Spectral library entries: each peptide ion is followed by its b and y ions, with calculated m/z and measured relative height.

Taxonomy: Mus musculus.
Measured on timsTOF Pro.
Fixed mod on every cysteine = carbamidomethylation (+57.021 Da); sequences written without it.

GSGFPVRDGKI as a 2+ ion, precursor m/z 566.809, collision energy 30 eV
317.22|15 y_3
349.15|23 b_4
446.20|100 b_5
545.27|41 b_6
588.35|47 y_5
687.41|57 y_6
701.37|41 b_7
784.47|76 y_7
816.40|54 b_8
873.42|11 b_9
931.54|10 y_8
988.56|22 y_9
1001.52|47 b_10

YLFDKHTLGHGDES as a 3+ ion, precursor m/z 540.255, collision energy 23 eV
402.71|40 b_6^2
453.23|9 b_7^2
476.71|23 y_9^2
540.76|32 y_10^2
598.27|25 y_11^2
601.22|31 y_6
606.81|35 b_10^2
667.34|16 b_5
671.80|100 y_12^2
692.84|44 b_12^2
714.31|42 y_7
728.35|51 y_13^2
757.36|30 b_13^2
804.40|17 b_6
815.35|31 y_8
952.41|25 y_9

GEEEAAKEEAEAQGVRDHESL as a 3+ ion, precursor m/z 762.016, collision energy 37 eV
316.11|100 b_3
445.16|47 b_4
485.24|58 y_4
516.19|48 b_5
587.23|31 b_6
587.25|63 b_11^2
600.26|50 y_5
715.31|51 b_14^2
756.36|26 y_6
785.36|70 y_14^2
844.37|49 b_8
849.41|53 y_15^2
855.43|21 y_7
884.93|86 y_16^2
912.45|12 y_8
920.45|88 y_17^2
968.94|74 b_18^2
973.41|12 b_9
1033.46|26 b_19^2
1040.51|29 y_9